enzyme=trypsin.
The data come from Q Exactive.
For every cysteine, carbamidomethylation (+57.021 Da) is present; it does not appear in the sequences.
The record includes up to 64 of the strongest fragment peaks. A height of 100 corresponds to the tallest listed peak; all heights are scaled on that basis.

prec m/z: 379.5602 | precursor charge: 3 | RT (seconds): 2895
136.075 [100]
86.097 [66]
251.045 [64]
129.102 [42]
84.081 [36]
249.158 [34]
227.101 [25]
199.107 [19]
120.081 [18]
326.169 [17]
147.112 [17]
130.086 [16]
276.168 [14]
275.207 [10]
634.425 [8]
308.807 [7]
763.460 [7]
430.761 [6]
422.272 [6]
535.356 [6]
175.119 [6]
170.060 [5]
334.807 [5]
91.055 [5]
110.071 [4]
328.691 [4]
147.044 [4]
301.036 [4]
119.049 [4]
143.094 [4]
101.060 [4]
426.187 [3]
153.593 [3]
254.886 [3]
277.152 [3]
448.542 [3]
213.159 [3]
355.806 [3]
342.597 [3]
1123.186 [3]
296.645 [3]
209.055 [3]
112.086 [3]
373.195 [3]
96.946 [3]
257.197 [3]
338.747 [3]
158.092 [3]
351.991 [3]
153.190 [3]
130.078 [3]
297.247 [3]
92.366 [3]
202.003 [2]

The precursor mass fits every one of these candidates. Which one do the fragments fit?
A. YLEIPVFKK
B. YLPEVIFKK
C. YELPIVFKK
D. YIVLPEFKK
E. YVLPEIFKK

It is B, YLPEVIFKK.

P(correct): 0.99
Assignments: 84.081 is imm K-NH3 | 86.097 is imm L/I | 120.081 is imm F | 129.102 is y1-H2O | 130.086 is y1-NH3 | 136.075 is imm Y | 147.112 is y1 | 199.107 is int PE-CO | 213.159 is int VI | 227.101 is int PE | 249.158 is a2 | 257.197 is y2-H2O | 275.207 is y2 | 276.168 is int FK | 277.152 is b2 | 326.169 is int PEV | 422.272 is y3 | 430.761 is y7++ | 535.356 is y4 | 634.425 is y5 | 763.460 is y6